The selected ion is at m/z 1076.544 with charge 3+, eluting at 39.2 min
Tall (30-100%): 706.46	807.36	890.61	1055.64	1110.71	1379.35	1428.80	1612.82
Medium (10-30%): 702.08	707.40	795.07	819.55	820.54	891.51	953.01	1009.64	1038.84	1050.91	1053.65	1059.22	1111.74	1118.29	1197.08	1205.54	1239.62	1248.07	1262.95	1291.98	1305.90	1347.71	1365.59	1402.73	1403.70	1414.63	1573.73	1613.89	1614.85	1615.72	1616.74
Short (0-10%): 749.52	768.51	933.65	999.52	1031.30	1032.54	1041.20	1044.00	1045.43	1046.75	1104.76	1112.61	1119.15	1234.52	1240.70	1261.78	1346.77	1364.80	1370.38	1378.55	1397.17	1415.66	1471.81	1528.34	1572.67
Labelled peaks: [(706.46, "y6"), (819.55, "y7"), (890.61, "y8"), (1053.65, "y9"), (1110.71, "y10"), (1239.62, "y11"), (1402.73, "y12"), (702.08, "y12 2+"), (1612.82, "y14"), (807.36, "y14 2+"), (1118.29, "y20 2+"), (1615.72, "b16"), (1205.54, "b23 2+"), (1261.78, "b24 2+"), (1031.30, "y18-H2O 2+"), (1378.55, "y25 2+ or b26 2+"), (707.40, "y6 M+1"), (820.54, "y7 M+1"), (891.51, "y8 M+1"), (1111.74, "y10 M+1"), (1240.70, "y11 M+1"), (1403.70, "y12 M+1"), (1613.89, "y14 M+1"), (1616.74, "b16 M+1")]
Matches:
* TTGIVM(+15.99)DSGDGVT(+27.99)HTVPIYEGYALPHAILR [doubtful]
* (+27.99)-TTGIVM(+15.99)DSGDGVTHTVPIYEGYALPHAILR [doubtful]
* TTGIVM(+15.99)DSGDGVTHT(+27.99)VPIYEGYALPHAILR [doubtful]
Precursor neutral mass: 3226.610 Da

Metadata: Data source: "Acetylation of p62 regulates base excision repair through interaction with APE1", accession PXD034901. The sample was obtained from Homo sapiens. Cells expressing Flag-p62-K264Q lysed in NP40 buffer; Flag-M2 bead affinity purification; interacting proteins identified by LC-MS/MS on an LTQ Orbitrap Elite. Recorded for this sample: material: cells; genotype: Flag-p62 K264Q (acetylation-mimic) expression; treatment: pull-down bait Flag-p62-K264Q; extract: Flag-M2 affinity purification. Enzymatic digestion was performed using trypsin. MS2 spectra: CID, acquired on LTQ Orbitrap Elite. Fragments were measured at unit resolution, so match them within 0.5 m/z.